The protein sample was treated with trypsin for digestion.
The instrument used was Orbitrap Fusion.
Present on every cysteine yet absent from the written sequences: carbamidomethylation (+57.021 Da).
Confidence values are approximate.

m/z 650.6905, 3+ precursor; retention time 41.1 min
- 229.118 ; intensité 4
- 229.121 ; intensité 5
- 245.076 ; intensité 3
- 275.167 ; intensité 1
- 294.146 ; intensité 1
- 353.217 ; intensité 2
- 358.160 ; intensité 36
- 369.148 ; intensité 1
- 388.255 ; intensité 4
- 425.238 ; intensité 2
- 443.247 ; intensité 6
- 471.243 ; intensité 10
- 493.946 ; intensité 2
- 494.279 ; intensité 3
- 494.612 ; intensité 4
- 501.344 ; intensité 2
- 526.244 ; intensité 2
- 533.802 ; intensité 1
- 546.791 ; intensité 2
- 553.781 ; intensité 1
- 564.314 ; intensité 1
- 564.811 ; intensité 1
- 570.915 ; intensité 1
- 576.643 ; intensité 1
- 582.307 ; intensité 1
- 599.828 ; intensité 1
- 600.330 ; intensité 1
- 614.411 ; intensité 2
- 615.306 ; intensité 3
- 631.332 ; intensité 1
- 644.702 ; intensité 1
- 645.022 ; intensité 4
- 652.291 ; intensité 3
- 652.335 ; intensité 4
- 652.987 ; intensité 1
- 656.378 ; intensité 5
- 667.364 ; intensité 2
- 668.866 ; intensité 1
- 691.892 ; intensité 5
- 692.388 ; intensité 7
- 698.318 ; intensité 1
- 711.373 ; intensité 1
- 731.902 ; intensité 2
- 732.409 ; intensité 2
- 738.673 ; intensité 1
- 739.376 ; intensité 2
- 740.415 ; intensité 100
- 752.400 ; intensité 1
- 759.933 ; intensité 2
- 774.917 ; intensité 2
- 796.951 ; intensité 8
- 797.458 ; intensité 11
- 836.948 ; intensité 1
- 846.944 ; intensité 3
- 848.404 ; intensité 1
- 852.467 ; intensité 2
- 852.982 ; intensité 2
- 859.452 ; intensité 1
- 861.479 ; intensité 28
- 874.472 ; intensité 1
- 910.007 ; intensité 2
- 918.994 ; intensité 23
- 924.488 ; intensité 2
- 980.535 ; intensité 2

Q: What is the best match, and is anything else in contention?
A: IDEIPALAFDHNIILQK - confident

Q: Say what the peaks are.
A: b2 at 229.118, int DE at 245.076, y2 at 275.167, int PALA at 353.217, b3 at 358.160, y3 at 388.255, a4 at 443.247, b4 at 471.243, y4 at 501.344, y9++ at 564.314, y9++ 13C at 564.811, y10++ at 599.828, y10++ 13C at 600.330, precursor-NH3+++ at 645.022, y11++ at 656.378, y12++ at 691.892, y12++ 13C at 692.388, y13-NH3++ at 731.902, y13-NH3++ 13C at 732.409, y13++ at 740.415, y14++ at 796.951, y14++ 13C at 797.458, y15-H2O++ at 852.467, y15-NH3++ at 852.982, y15++ at 861.479, y16++ at 918.994, y8 at 980.535

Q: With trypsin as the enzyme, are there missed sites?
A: None were missed.

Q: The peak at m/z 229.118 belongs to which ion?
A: That's b2 at m/z 229.118, in other words the first 2 residues (ID), charge 1+.

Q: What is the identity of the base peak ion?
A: The identity of the m/z 740.415 peak is y13++: the last 13 residues (PALAFDHNIILQK), charge 2+.